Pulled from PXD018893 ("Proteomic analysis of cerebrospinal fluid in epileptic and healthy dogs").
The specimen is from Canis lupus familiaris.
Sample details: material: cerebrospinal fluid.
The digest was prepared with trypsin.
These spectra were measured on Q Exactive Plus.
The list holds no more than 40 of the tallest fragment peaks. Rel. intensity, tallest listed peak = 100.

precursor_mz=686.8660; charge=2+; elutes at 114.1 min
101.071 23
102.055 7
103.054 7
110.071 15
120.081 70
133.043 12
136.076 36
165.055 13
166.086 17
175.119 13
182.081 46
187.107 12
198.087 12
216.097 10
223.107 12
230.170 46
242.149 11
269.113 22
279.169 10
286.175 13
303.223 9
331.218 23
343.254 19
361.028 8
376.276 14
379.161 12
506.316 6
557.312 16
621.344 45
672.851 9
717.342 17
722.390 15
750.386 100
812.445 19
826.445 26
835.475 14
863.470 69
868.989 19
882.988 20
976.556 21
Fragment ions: y1 +Y 182.08, y2 +S 269.11, b1 +(+229.16)-L 343.25, b2 +Y 506.32, b3 +D 621.34, b4 +E 750.39, b5 +L 863.47, b6 +L 976.56, y3-H2O 379.16, a4 722.39, a5 835.48, internal QS-H2O 198.09, internal QS 216.10, internal LQ 242.15, Imm-Q 101.07, Imm-E 102.06, Imm-Y 136.08, cleaved tag 230.17
Peptide matches:
  (+229.16)-LYDELLQSY (99%)
Formula: C61[13C]4H98N11[15N]O20
Precursor error: +3.6 ppm
Share of listed intensity explained: 58%
Bond coverage: 8 of 8
Protein: Clusterin (CLU, P25473)
Taxon: Canis lupus
Measured neutral mass: 1371.717 Da
Termini: one end was not made by the enzyme
Order taken from the database: none